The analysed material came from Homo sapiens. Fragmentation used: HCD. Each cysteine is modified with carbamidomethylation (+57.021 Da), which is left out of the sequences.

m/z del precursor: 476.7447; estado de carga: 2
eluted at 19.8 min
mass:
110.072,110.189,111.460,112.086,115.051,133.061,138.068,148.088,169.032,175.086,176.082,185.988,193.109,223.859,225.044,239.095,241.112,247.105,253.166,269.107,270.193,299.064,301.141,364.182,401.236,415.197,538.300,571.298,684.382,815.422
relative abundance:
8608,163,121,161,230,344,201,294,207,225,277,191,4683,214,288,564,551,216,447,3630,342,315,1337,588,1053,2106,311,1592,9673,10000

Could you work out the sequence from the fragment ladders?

The precursor has m/z 476.7447 and charge 2+, which gives a neutral mass of 951.475 Da.

y-ion ladder, read starting at the C-terminus, from H2O plus a proton (19.018):
y(n) 133.061: +114.043 = possibly N, or G + G
y(n) 247.105: +114.044 = possibly N, or G + G
y(n) 415.197: +168.092 = a gap consistent with A + P
y(n) 571.298: +156.101 = R
y(n) 684.382: +113.084 = L/I
y(n) 815.422: +131.040 = M
Subtract the last y ion from the whole peptide (MH+): 137.06 = H

Starting from a proton (1.007), the b series reads from the N-terminus:
b2 269.107: +268.100 = a gap consistent with H + M
b4 538.300: +269.193 = a gap consistent with L/I + R

Together the steps give HMLR[gap 168.092][gap 114.044][gap 114.043], with each open stretch written as its mass. Leu and Ile weigh the same, so both are written L.

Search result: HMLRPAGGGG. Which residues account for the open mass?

168.092 = PA (calculated 168.090)
114.044 = GG (calculated 114.043)
114.043 = GG (calculated 114.043)
Calculated mass 951.471 Da; observed 951.475 Da.

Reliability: 99%
Ions assigned: y2+ 133.061 | y4+ 247.105 | y6+ 415.197 | y7+ 571.298 | y8+ 684.382 | y9+ 815.422 | b2+ 269.107 | b4+ 538.300 | y2-H2O+ 115.051 | b3-H2O+ 364.182 | a2+ 241.112 | internal LR 270.193 | internal MLR 401.236 | immonium H 110.072 | immonium R-NH3 112.086